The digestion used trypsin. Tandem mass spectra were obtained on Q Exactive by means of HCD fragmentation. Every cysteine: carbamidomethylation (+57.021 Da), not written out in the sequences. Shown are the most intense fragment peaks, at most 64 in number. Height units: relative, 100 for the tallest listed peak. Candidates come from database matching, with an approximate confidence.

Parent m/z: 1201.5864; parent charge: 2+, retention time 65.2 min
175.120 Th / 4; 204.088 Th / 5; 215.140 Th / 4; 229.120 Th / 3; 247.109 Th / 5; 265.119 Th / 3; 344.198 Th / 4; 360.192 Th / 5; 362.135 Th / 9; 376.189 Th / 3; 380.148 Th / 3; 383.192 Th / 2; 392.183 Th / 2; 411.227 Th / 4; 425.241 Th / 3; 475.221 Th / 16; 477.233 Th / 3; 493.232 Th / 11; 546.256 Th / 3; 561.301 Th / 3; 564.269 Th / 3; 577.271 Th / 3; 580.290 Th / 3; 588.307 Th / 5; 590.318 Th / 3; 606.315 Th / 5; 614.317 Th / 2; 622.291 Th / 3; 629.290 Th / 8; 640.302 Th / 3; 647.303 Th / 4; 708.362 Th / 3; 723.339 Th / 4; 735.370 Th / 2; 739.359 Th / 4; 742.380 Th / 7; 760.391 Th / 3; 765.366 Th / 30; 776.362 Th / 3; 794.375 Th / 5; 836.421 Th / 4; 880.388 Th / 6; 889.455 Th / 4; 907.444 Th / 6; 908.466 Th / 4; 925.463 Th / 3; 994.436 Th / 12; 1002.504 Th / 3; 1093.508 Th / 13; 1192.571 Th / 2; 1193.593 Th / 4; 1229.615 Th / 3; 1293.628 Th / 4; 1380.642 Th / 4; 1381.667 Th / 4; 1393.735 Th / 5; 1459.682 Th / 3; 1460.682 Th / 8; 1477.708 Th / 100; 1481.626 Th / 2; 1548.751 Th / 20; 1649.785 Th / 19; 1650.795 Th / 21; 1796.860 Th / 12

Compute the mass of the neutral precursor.
2401.158 Da, where the mass equals 2 times (m/z − 1.00728).

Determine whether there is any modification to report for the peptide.
The answer is no.

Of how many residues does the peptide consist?
Number of residues: 21.

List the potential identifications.
  LDYTLFTAPSTVVNDGQNQYR	firm

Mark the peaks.
175.120 [y(1)+], 215.140 [int TL], 229.120 [b(2)+], 247.109 [int YT-H2O], 265.119 [int YT], 362.135 [int DYT-H2O], 380.148 [int DYT], 392.183 [b(3)+], 475.221 [b(4)-H2O+], 493.232 [b(4)+], 580.290 [y(4)+], 588.307 [b(5)-H2O+], 606.315 [b(5)+], 735.370 [b(6)-H2O+], 739.359 [y(13)++], 765.366 [y(6)+], 836.421 [b(7)-H2O+], 880.388 [y(7)+], 907.444 [b(8)-H2O+], 925.463 [b(8)+], 994.436 [y(8)+], 1093.508 [y(9)+], 1192.571 [y(10)+], 1293.628 [y(11)+], 1380.642 [y(12)+], 1459.682 [y(13)-H2O+], 1460.682 [y(13)-NH3+], 1477.708 [y(13)+], 1548.751 [y(14)+], 1649.785 [y(15)+], 1650.795 [y(15)+ isotope], 1796.860 [y(16)+]

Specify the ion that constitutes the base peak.
Ion: y(13)+. m/z: 1477.708. Corresponds to the last 13 residues (PSTVVNDGQNQYR), charge 1+.

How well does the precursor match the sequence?
The error is +1.3 ppm, given a calculated m/z of 1201.5848.

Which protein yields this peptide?
Probable glucan endo-1,3-beta-glucosidase BG3 (BG3, F4J270, Arabidopsis thaliana), residues 216 to 236; number of other genes with the same peptide: 1.